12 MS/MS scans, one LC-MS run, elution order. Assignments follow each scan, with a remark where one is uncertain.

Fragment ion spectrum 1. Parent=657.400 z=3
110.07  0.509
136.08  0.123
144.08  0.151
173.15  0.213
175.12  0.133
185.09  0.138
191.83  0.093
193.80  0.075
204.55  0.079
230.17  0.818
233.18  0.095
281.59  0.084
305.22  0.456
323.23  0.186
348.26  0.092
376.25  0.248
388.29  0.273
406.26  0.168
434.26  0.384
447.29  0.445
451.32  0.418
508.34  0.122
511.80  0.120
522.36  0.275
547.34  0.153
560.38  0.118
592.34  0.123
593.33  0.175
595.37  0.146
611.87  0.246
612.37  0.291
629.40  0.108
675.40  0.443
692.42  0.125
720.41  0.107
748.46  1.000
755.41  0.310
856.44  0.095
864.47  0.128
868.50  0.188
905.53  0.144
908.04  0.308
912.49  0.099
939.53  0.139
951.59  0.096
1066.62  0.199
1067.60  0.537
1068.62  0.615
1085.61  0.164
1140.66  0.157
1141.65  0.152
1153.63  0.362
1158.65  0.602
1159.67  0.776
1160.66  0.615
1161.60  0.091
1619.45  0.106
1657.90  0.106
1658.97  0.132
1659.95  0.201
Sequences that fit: {"[TMTpro]-ELQK[TMTpro]DPEAK[TMTpro]": "85%"}
Elemental formula: C69[13C]21H151N15[15N]6O26 | Explained intensity: 25% | Organism: Mus musculus | Residues whose order the peaks leave open: K4-D5, P6-E7
Identified fragments:
m/z 305.22: tag ion
m/z 406.26: a1
m/z 434.26: b1
m/z 451.32: y1
m/z 522.36: y2
m/z 547.34: b2
m/z 611.87: b5^2+
m/z 612.37: b5^2+ M+1
m/z 675.40: b3
m/z 748.46: y4

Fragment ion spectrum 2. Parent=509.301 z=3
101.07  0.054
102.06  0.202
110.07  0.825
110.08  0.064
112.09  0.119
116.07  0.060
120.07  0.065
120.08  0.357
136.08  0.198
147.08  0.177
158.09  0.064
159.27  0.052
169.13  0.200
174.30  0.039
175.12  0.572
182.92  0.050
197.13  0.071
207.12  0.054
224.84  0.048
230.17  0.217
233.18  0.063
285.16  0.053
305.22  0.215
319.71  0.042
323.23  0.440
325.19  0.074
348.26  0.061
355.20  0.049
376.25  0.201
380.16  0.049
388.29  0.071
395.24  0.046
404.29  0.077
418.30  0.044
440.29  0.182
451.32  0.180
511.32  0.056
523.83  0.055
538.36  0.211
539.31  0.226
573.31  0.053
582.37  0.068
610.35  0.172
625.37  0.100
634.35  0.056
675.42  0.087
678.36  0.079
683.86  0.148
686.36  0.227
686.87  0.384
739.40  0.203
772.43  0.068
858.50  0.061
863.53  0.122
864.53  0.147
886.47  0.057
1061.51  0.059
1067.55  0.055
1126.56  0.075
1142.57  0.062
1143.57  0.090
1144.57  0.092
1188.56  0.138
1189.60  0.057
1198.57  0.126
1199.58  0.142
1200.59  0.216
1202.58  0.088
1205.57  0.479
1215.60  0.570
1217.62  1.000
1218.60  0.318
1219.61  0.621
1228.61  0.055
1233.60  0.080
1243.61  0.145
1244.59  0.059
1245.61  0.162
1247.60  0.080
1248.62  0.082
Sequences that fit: unidentified

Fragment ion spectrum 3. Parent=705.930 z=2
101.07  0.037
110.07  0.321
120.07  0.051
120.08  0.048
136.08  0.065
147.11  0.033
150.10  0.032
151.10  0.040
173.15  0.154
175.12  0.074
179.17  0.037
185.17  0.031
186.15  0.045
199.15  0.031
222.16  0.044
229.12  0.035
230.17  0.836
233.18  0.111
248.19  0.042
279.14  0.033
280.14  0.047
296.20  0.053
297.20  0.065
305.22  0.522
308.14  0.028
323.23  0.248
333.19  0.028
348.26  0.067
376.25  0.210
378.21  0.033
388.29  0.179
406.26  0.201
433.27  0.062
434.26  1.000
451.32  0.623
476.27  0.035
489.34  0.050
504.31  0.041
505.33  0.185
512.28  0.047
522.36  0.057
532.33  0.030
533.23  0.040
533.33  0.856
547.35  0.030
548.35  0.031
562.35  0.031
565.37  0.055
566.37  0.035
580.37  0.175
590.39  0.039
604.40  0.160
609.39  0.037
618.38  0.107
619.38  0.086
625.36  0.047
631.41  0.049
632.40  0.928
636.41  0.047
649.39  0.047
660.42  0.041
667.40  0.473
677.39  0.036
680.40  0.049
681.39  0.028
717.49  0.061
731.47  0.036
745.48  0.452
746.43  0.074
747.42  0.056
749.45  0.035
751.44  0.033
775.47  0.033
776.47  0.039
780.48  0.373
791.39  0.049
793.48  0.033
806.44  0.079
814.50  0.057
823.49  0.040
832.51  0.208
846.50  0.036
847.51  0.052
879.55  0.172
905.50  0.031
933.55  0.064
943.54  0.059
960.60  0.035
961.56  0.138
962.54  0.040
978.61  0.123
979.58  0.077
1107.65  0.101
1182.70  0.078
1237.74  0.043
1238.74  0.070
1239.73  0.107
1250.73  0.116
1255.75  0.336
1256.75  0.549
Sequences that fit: {"[TMTpro]-AIEIDNK[TMTpro]": "60%"}
Identified fragments:
m/z 305.22: tag ion
m/z 348.26: a1
m/z 376.25: b1
m/z 451.32: y1
m/z 489.34: b2
m/z 565.37: y2
m/z 590.39: a3
m/z 618.38: b3
m/z 680.40: y3
m/z 731.47: b4
m/z 775.47: y4-H2O
m/z 776.47: y4-NH3
m/z 793.48: y4
m/z 846.50: b5
m/z 905.50: y5-NH3

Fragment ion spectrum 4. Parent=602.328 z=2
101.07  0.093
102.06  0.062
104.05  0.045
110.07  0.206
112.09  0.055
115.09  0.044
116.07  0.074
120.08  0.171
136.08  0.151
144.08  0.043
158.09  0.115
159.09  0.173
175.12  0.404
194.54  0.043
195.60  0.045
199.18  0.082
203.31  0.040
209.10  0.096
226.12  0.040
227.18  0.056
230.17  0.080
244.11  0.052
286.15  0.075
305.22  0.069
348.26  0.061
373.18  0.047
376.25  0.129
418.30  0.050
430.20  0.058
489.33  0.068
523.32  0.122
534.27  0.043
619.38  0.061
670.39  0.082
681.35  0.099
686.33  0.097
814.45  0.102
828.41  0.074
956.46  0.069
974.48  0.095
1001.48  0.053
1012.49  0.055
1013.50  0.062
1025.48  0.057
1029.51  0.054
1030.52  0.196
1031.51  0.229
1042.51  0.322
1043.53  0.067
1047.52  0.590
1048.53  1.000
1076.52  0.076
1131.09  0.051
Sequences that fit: {"[TMTpro]-AFFSGSQR": "40%"}
Identified fragments:
m/z 101.07: Imm-Q
m/z 112.09: Imm-R-NH3
m/z 120.08: Imm-F
m/z 158.09: y1-NH3
m/z 175.12: y1
m/z 286.15: y2-NH3
m/z 305.22: tag ion
m/z 348.26: a1
m/z 373.18: y3-NH3
m/z 376.25: b1
m/z 430.20: y4-NH3
m/z 523.32: b2
m/z 534.27: y5
m/z 670.39: b3
m/z 681.35: y6
m/z 814.45: b5
m/z 828.41: y7
m/z 1012.49: b7-NH3
m/z 1013.50: b7-NH3 M+1
m/z 1029.51: b7

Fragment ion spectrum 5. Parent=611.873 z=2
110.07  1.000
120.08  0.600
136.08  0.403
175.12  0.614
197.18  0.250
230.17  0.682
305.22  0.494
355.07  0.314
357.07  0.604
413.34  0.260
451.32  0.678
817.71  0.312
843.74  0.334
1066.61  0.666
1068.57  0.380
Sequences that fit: unknown

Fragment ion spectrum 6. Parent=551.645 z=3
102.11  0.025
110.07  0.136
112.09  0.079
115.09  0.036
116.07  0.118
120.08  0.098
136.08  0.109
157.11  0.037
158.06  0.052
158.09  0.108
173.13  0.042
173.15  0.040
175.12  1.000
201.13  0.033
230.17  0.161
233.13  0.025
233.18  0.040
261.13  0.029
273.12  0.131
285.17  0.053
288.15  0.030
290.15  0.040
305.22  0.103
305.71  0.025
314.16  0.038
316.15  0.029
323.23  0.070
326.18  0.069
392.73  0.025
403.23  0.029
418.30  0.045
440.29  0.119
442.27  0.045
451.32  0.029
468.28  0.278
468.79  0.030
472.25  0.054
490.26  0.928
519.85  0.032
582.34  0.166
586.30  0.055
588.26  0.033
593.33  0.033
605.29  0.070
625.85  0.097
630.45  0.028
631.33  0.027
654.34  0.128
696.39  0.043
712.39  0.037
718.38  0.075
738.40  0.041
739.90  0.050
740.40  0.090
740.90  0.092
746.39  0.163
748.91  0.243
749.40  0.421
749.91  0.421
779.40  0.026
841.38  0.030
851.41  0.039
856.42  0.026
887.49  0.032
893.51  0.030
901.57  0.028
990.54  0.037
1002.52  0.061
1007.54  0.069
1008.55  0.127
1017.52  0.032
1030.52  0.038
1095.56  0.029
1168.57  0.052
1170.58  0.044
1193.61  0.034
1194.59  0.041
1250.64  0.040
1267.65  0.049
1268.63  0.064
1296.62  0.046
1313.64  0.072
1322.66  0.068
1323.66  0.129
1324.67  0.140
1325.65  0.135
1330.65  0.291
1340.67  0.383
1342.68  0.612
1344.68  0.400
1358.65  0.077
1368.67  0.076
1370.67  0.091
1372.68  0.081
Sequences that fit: unidentified

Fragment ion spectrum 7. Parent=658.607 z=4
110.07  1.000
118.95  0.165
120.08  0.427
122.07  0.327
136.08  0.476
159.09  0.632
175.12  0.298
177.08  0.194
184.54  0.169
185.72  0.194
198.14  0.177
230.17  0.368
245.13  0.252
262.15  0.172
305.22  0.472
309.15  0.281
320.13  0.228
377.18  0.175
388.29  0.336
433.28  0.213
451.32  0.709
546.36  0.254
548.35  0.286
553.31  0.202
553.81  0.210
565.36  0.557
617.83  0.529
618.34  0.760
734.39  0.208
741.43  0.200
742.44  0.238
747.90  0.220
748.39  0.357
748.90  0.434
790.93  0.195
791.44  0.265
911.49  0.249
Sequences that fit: {"[TMTpro]-QLVEGHHEPYLLC[Carbamidomethyl]WNK[TMTpro]": "80%"}
Identified fragments:
m/z 110.07: Imm-H
m/z 136.08: Imm-Y
m/z 159.09: Imm-W
m/z 305.22: tag ion
m/z 451.32: y1
m/z 546.36: b2
m/z 553.31: b7^2+
m/z 553.81: b7^2+ M+1
m/z 565.36: y2
m/z 617.83: b8^2+
m/z 618.34: b8^2+ M+1
m/z 747.90: b10^2+

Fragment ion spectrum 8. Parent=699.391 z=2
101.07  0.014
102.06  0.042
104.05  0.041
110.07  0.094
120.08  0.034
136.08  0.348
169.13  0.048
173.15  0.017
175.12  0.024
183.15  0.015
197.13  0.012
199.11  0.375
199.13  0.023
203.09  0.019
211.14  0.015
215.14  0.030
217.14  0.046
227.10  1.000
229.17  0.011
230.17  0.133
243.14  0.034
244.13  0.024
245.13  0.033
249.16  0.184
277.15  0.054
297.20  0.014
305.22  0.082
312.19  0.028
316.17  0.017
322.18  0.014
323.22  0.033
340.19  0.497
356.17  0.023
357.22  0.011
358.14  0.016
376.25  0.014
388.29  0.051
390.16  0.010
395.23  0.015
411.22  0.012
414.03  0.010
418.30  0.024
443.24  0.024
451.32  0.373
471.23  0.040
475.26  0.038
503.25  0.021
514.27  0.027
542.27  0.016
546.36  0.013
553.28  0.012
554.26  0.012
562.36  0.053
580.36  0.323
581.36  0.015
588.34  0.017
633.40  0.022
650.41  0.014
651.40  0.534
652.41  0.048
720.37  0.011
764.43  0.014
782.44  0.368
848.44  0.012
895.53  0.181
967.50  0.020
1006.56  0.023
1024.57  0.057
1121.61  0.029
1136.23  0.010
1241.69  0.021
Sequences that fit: unassigned

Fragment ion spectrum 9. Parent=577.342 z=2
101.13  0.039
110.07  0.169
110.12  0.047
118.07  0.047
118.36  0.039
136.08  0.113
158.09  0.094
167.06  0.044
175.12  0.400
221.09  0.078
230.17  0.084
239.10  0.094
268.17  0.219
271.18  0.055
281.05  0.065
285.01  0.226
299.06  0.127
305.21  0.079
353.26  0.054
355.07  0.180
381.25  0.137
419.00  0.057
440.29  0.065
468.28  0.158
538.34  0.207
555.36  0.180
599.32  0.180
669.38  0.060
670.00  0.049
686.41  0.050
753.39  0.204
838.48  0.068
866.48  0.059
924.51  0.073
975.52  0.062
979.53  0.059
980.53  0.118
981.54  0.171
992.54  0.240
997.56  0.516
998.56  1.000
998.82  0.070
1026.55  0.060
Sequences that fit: {"[TMTpro]-YMPGLLR": "75%"}
Identified fragments:
m/z 136.08: Imm-Y
m/z 158.09: y1-NH3
m/z 175.12: y1
m/z 268.17: internal PGL
m/z 271.18: y2-NH3
m/z 305.21: tag ion
m/z 440.29: a1
m/z 468.28: b1
m/z 538.34: y5-NH3
m/z 555.36: y5
m/z 599.32: b2
m/z 669.38: y6-NH3
m/z 686.41: y6
m/z 753.39: b4
m/z 838.48: a5
m/z 866.48: b5

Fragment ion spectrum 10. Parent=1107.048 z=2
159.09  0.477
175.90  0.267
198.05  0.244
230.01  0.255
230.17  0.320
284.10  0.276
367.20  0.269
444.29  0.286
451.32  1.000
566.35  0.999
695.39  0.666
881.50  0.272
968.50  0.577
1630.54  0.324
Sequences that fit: no confident match

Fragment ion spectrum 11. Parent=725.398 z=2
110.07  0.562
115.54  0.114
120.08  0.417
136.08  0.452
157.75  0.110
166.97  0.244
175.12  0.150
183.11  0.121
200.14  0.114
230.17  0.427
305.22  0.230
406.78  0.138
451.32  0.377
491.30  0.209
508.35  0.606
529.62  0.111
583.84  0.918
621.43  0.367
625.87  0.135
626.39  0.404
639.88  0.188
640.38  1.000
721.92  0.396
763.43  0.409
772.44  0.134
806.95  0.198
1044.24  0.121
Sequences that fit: unassigned

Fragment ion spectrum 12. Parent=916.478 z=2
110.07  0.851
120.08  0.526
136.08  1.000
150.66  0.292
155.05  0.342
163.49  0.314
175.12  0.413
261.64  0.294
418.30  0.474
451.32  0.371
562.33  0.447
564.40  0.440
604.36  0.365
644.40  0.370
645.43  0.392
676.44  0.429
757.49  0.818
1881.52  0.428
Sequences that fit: unknown

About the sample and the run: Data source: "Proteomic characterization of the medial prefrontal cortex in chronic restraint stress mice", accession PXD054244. The sample originates from Mus musculus. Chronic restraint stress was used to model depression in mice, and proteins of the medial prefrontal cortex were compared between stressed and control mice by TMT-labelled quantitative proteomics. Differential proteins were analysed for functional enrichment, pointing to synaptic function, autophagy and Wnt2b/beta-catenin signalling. Experimental condition: material: medial prefrontal cortex. Protein cleavage by trypsin. Tandem mass spectra were obtained on Orbitrap Fusion Lumos.